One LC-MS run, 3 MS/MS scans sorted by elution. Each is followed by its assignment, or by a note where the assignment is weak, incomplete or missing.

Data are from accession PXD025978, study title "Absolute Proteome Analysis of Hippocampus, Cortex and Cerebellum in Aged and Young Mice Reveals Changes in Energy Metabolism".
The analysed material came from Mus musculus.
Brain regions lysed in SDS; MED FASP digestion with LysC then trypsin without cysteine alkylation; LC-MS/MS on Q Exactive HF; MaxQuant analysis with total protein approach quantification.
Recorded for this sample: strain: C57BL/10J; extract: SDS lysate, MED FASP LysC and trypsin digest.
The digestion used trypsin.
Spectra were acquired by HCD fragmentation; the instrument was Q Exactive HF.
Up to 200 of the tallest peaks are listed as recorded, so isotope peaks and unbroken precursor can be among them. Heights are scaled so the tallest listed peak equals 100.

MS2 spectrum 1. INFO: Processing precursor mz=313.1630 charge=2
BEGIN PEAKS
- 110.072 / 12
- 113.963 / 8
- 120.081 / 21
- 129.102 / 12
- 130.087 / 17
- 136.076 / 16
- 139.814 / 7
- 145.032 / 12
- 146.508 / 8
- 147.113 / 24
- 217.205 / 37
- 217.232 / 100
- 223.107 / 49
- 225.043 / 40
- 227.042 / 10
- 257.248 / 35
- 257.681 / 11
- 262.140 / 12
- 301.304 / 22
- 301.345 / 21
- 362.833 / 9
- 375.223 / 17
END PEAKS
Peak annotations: none
Putative IDs: unknown

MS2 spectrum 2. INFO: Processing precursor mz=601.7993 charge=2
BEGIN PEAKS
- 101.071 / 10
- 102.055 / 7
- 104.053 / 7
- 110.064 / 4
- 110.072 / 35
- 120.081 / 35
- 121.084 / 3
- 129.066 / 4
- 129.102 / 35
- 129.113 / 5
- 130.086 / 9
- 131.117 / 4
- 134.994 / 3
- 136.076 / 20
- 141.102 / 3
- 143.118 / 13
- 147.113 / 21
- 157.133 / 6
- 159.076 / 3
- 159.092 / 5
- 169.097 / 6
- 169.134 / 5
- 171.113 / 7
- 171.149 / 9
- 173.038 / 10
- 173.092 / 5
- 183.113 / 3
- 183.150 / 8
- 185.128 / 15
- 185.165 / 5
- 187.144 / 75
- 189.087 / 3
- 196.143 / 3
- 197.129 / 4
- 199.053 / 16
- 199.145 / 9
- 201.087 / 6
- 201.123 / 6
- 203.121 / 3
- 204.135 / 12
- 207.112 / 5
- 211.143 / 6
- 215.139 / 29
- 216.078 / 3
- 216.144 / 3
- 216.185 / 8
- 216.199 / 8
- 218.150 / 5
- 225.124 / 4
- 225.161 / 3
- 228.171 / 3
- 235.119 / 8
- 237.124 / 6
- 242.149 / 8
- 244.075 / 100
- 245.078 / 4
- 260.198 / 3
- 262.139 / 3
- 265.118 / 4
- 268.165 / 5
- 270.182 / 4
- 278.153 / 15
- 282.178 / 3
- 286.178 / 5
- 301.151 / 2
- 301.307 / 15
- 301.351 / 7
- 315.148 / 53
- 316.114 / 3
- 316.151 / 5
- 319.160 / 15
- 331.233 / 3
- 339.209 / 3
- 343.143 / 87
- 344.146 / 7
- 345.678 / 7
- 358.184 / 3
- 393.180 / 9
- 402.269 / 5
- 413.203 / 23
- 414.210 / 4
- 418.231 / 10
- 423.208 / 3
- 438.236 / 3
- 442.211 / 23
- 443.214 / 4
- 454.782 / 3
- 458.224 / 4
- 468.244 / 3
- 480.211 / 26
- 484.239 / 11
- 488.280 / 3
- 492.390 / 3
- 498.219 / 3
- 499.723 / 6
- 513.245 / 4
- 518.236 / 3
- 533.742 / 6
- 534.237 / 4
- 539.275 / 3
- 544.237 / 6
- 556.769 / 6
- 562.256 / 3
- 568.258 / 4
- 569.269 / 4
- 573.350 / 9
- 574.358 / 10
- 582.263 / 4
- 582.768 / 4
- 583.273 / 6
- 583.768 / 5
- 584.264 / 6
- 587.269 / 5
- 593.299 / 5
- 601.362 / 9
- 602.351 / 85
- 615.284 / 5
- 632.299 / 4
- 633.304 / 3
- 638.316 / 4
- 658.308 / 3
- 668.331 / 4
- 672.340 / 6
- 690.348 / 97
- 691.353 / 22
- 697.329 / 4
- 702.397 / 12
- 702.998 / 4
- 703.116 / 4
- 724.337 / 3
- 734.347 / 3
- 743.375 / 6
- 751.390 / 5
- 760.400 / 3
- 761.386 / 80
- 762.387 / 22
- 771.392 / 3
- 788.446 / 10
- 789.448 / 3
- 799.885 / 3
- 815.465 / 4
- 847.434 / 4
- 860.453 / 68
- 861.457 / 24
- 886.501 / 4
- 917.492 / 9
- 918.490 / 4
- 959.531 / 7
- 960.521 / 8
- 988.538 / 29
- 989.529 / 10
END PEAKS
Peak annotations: none
Putative IDs: unknown

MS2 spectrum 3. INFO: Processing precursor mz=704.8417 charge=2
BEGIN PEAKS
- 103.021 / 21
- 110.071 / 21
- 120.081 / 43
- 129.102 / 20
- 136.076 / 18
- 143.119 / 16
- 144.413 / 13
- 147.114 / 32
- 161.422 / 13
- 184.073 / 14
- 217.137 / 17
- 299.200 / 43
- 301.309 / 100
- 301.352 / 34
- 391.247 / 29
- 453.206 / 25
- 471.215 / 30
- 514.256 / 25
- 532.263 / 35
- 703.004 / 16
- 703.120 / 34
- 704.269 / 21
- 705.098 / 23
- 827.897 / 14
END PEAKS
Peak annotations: none
Putative IDs: no peptide assigned